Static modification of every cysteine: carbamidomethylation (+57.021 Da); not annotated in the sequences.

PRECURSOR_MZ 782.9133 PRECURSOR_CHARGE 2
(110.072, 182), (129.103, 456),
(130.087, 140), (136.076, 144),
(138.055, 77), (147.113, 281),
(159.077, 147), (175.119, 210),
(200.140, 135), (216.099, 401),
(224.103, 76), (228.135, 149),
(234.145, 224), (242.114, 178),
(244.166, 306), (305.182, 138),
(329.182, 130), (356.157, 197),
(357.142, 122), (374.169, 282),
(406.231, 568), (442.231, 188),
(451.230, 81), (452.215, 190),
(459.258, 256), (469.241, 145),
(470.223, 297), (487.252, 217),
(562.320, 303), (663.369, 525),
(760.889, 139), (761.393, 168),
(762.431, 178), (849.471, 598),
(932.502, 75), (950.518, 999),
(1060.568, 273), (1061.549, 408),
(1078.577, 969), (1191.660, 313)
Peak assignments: {"y1 +K": 147.113, "y2 +S": 234.145, "y3 +A": 305.182, "y4 +T": 406.231, "y6 +GV": 562.320, "y7 +T": 663.369, "y8 +V": 762.431, "y9 +S": 849.471, "y10 +T": 950.518, "y11 +Q": 1078.577, "y12 +I": 1191.660, "b2 +GT": 159.077, "b4 +TN": 374.169, "b5 +I": 487.252, "y1-18": 129.103, "y1-17": 130.087, "y10-18": 932.502, "y11-18": 1060.568, "y11-17": 1061.549, "b3-18": 242.114, "b4-18": 356.157, "b4-17": 357.142, "b5-18": 469.241, "b5-17": 470.223, "a5": 459.258, "int(NI-28)": 200.140, "int(TN)": 216.099, "int(NI)": 228.135, "int(TNI)": 329.182}
Leading candidate: GTTNIQTSVTGVTASK
Confidence: 0.99
Molecular formula: C64H113N19O26 | Monoisotopic mass: 1563.8104 Da | Precursor error: +1.0 ppm | Share of listed intensity explained: 84% | Measured neutral mass: 1563.812 Da

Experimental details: Sampled organism(s): Homo sapiens. Sample details: material: bladder tissue; method: LC-MS/MS, Q Exactive HF. How were the ions fragmented? By HCD.